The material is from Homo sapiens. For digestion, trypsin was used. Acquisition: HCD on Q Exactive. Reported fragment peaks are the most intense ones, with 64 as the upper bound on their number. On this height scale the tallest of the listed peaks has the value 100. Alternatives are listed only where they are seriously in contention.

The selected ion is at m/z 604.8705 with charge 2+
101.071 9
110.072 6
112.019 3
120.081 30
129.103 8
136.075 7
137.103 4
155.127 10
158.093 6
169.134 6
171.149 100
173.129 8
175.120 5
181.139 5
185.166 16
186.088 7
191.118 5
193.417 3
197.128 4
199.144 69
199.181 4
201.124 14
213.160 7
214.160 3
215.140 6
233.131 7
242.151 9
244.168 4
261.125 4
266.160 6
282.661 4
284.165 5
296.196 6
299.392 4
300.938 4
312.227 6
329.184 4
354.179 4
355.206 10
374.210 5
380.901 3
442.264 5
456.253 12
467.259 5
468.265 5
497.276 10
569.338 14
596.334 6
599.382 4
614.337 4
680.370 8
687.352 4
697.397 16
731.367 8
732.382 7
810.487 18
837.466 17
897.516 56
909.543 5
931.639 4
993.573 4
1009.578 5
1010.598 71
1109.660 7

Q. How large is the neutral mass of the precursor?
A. The expression (m/z − 1.00728) × 2 evaluates to 1207.726 Da.

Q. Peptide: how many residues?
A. 11 residues.

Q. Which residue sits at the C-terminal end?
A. K = lysine.

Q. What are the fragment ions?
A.
y1	155.127
y2	284.165
y3	355.206
y4	456.253
y5	569.338
y6	697.397
y7	810.487
y8	897.516
y9	1010.598
y10	1109.660
b2	199.144
b3	312.227
y2-H2O	266.160
y6-NH3	680.370
y9-NH3	993.573
a2	171.149
internal-IS-CO	173.129
internal-VI-CO	185.166
internal-LT-H2O	197.128
internal-IS	201.124
internal-VI	213.160
internal-LT	215.140
internal-LQ	242.151
internal-SLQ	329.184
internal-ISLQ	442.264
Q immonium	101.071

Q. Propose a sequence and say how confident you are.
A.
- VVISLQLTAEK(+8)	99%

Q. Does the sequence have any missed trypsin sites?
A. No missed sites.